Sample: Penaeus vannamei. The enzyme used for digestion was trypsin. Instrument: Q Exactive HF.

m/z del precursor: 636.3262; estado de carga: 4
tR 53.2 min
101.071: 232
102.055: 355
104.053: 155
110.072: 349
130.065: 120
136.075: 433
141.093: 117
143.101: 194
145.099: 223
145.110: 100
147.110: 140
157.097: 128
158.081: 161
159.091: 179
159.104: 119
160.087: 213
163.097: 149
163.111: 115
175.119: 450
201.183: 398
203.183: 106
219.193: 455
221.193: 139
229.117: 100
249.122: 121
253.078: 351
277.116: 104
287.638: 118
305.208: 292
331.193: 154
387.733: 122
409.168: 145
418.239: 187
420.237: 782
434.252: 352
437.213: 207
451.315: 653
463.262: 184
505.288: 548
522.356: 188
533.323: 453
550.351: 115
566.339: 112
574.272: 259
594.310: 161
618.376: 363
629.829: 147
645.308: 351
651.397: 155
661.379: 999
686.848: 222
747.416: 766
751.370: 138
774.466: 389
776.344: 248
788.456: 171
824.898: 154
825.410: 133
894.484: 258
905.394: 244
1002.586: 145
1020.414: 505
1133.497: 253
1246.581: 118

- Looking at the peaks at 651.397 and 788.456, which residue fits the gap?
  The gap is 137.059, which matches histidine (H), residue mass 137.059.

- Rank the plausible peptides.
  (+304.21)-EALEFFENAFDHHEAK(+304.21) - secure, 99%

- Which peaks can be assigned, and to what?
  747.416 → b(4)
451.315 → y(1)
505.288 → b(2)
618.376 → b(3)
102.055 → Imm-E
434.252 → b(1)
110.072 → Imm-H
894.484 → b(5)
686.848 → y(9)^2
522.356 → y(2)
463.262 → y(5)^2
788.456 → y(4)
594.310 → y(7)^2
651.397 → y(3)
824.898 → y(11)^2
629.829 → y(8)^2
751.370 → y(10)^2

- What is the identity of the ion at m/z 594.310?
  m/z 594.310 is y(7)^2: the last 7 residues (FDHHEAK), charge 2+.

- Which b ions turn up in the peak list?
  b1, b2, b3, b4 and b5.

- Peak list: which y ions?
  y1, y2, y3, y4, y5, y7, y8, y9, y10 and y11.